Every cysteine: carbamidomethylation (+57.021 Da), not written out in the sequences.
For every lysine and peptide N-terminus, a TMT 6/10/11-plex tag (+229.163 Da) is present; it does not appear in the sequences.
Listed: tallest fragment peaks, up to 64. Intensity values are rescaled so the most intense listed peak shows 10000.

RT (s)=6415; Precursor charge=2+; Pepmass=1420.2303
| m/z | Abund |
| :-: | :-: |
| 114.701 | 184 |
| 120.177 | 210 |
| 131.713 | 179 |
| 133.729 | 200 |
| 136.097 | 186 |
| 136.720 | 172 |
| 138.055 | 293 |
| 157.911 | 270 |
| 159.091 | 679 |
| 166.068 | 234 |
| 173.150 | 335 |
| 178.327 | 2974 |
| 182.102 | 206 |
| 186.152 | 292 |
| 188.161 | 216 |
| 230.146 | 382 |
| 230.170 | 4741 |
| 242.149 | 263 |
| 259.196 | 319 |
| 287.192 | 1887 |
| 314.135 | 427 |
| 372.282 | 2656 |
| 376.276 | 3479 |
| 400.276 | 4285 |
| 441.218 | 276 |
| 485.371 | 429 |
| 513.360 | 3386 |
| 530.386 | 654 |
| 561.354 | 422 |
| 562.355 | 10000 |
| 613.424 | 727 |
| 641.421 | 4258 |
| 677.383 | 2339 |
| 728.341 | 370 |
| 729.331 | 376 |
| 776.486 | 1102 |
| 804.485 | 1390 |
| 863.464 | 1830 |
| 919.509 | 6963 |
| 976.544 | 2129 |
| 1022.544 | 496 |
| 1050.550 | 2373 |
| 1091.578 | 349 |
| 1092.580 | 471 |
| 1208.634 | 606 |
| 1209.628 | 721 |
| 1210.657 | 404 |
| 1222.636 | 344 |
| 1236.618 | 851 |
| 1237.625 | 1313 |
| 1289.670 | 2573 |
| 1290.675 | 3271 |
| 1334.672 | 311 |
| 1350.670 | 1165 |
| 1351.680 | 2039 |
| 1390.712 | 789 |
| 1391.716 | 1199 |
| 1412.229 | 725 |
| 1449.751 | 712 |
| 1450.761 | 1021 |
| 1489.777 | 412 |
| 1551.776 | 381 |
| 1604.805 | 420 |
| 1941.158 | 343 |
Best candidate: GILQYDMWNVTPTDLWDWK, probability 99%
Chemical formula: C128[13C]8H197N27[15N]2O35S
Share of listed intensity explained: 82%
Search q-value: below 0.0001
Protein match: Ribonucleoside-diphosphate reductase large subunit (RRM1, P23921)
Protein positions: 564-582
Organism: Homo sapiens
Stretches of unproven order: P12-T13
Marked peaks: 376.276 is y1, 562.355 is y2, 677.383 is y3, 863.464 is y4, 976.544 is y5, 1091.578 is y6, 1289.670 is y8, 1390.712 is y9, 1489.777 is y10, 287.192 is b1, 400.276 is b2, 513.360 is b3, 641.421 is b4, 804.485 is b5, 919.509 is b6, 1050.550 is b7, 1236.618 is b8, 1350.670 is b9, 1449.751 is b10, 259.196 is a1, 372.282 is a2, 485.371 is a3, 613.424 is a4, 776.486 is a5, 1208.634 is a8, 242.149 is internal LQ, 314.135 is internal PTD, 159.091 is Imm-W, 230.170 is cleaved tag, 1092.580 is y6 isotope, 1209.628 is a8 isotope, 1290.675 is y8 isotope, 1391.716 is y9 isotope, 1450.761 is b10 isotope

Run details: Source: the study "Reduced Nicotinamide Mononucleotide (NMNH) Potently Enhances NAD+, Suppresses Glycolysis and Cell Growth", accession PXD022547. The sample was prepared from Homo sapiens. The sample: material: cultured cells. Proteolysis: trypsin. The mass spectrometer used was Orbitrap Fusion Lumos, with HCD as the fragmentation method.